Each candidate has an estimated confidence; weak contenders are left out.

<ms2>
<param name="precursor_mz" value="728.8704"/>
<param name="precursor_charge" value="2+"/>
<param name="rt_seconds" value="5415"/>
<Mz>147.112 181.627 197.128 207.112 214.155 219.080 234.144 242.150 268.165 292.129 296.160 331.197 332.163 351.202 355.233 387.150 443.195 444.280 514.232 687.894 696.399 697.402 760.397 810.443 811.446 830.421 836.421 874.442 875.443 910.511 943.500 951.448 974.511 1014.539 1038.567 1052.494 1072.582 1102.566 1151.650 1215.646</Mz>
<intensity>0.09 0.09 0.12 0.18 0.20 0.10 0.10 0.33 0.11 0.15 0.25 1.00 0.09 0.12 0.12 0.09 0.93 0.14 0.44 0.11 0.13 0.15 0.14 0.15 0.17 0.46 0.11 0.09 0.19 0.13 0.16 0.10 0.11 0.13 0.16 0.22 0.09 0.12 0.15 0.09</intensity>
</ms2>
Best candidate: [-17.0265]-QAIM[+15.9949]AIGVDDIPSK
ID confidence: confident
Theoretical neutral mass: 1455.7279 Da; Matched intensity: 56%; Bonds covered: 8 of 13
Matched peaks: 147.112 [y1]; 234.144 [y2]; 331.197 [y3]; 444.280 [y4]; 830.421 [y8]; 943.500 [y9]; 1014.539 [y10]; 296.160 [b3]; 443.195 [b4]; 514.232 [b5]; 268.165 [a3]; 219.080 [int M[+15.9949]A]; 242.150 [int AIG]; 332.163 [int AIM[+15.9949]]; 387.150 [int GVDD]

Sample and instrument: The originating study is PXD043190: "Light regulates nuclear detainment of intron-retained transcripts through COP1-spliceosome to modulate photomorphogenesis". organism=Arabidopsis thaliana. Sample conditions: genotype: DCS3 overexpression (HA tag); treatment: immunoprecipitation bait DCS3 (HA tag). The enzyme used for digestion was trypsin. MS instrument: Orbitrap Fusion | fragmentation: HCD.